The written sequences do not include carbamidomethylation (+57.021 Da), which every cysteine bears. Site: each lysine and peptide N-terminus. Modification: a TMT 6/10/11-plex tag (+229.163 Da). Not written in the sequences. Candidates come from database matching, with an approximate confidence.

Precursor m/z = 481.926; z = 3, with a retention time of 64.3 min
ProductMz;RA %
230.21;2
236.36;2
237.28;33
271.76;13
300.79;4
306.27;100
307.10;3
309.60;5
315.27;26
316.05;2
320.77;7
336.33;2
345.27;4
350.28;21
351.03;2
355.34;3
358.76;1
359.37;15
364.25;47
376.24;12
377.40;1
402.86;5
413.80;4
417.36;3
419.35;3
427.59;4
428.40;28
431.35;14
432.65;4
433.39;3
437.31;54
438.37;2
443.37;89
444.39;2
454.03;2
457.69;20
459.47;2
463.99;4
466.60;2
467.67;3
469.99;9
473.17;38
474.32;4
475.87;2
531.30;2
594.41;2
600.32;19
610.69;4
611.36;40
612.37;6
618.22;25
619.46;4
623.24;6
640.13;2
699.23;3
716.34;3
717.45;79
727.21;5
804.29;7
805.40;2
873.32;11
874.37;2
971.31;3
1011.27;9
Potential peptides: {"PFGSVSS[Phospho]PK": 0.99}
Modified residues: phosphorylation on S7 | Elemental formula: C57[13C]8H105N12[15N]2O20P | Theoretical neutral mass: 1442.7576 Da | Share of listed intensity explained: 54% | Bonds covered: 6 of 8 | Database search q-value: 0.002 | Source protein: PDZ and LIM domain protein 5 (PDLIM5, Q96HC4) | Taxon: Homo sapiens | Order not fixed by the main ion series: P1-G3
Explained peaks: y1 376.24 | y2 473.17 | y2(2+) 237.28 | y3 640.13 | y4 727.21 | y4(2+) 364.25 | y5(2+) 413.80 | y6(2+) 457.69 | b4 618.22 | b4(2+) 309.60 | b5 717.45 | b5(2+) 359.37 | b6 804.29 | b6(2+) 402.86 | b7 971.31 | y3-NH3 623.24 | y3-H3PO4(2+) 271.76 | y4-H3PO4(2+) 315.27 | b4-H2O 600.32 | b5-H2O(2+) 350.28 | b7-H3PO4 873.32 | b7-H3PO4(2+) 437.31 | y1 isotope 377.40 | b6 isotope 805.40 | b7-H3PO4 isotope 874.37

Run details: Sampled organism(s): Homo sapiens. The sample: strain: HEK293T; material: cells; extract: phosphopeptide enrichment (Fe-NTA); fraction: 1. Protease used: trypsin. Peptides were fragmented with CID and the spectra were recorded on Orbitrap Fusion Lumos. Low-resolution MS/MS; allow 0.5 m/z on fragment masses.